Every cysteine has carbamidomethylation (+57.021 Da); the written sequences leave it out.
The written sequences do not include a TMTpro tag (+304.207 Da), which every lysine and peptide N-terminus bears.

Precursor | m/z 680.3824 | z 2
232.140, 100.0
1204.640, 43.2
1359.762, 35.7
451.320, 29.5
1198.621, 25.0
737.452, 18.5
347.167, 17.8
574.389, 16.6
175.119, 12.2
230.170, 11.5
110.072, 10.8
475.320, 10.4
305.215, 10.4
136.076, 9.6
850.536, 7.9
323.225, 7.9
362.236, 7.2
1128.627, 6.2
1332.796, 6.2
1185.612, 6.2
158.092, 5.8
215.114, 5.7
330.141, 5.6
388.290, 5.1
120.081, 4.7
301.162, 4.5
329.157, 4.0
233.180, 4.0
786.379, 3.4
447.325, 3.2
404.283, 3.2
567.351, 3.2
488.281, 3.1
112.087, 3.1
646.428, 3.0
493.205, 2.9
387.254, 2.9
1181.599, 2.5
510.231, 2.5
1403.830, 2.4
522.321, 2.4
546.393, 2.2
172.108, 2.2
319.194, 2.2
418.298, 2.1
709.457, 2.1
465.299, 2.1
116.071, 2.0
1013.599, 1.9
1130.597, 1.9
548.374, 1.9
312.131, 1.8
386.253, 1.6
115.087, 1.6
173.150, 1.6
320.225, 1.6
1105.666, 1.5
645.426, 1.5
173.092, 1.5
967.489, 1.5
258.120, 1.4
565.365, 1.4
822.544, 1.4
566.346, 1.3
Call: GLVYIYN[Deamidated]GR, secure
Mods: deamidation on N7 | Chemical formula: C57[13C]7H99N13[15N]2O17 | Monoisotopic mass: 1358.7519 Da | Mass error: -1.2 ppm | Backbone bonds with an ion: 8 of 8 | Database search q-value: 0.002 | Source protein: Integrin alpha-V (ITGAV, A0A9F2NA99) | Organism: Python bivittatus | Measured neutral mass: 1358.750 Da
Explained peaks: 112.087 is immonium R-NH3; 136.076 is immonium Y; 158.092 is y1-NH3; 175.119 is y1; 215.114 is y2-NH3; 232.140 is y2; 305.215 is cleaved tag; 329.157 is y3-H2O; 330.141 is y3-NH3; 347.167 is y3; 362.236 is b1; 447.325 is a2; 475.320 is b2; 493.205 is y4-NH3; 510.231 is y4; 546.393 is a3; 574.389 is b3; 709.457 is a4; 737.452 is b4; 786.379 is y6; 822.544 is a5; 850.536 is b5; 1013.599 is b6; 1128.627 is b7; 1359.762 is prec

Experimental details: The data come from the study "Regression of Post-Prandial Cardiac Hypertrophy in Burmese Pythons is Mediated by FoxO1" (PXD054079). The sample derives from Python bivittatus. The sample: material: heart ventricle tissue; mixed: pooled feeding timepoints (TMT multiplex). Enzyme used for proteolysis: trypsin. Note that the instrument was Q Exactive HF-X. The software merged each recognised isotope cluster into one peak at charge 1.